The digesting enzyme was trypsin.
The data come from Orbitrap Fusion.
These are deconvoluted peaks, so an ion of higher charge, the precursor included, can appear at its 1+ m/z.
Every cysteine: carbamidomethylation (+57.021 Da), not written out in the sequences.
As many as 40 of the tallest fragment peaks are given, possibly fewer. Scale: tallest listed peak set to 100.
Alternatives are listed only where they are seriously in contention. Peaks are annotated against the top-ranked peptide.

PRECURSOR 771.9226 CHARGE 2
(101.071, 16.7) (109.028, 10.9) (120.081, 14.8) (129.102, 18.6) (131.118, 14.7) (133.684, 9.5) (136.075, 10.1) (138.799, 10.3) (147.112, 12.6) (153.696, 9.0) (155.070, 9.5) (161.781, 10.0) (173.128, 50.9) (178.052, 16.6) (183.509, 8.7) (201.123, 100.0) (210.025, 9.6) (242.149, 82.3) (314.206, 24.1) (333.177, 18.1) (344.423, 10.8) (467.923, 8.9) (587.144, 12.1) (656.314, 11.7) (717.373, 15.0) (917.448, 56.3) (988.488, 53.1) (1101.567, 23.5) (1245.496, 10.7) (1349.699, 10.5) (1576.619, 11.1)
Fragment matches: 147.112: y1 +K, 333.177: y3 +AD, 717.373: y7, 917.448: y9 +AE, 988.488: y10 +A, 1101.567: y11 +L, 201.123: b2 +SL, 314.206: b3 +L, 129.102: y1-H2O, 173.128: a2, 242.149: LQ internal, 101.071: Q immonium
Best match: SLLQLAAEAAELADK
Estimated probability: 99%
Modifications: none; Molecular formula: C67H115N17O24; Calculated monoisotopic mass: 1541.8301 Da; Measured neutral mass: 1541.831 Da; Order not fixed by the main ion series: S1-L2, A7-E8, A9-L12, A13-D14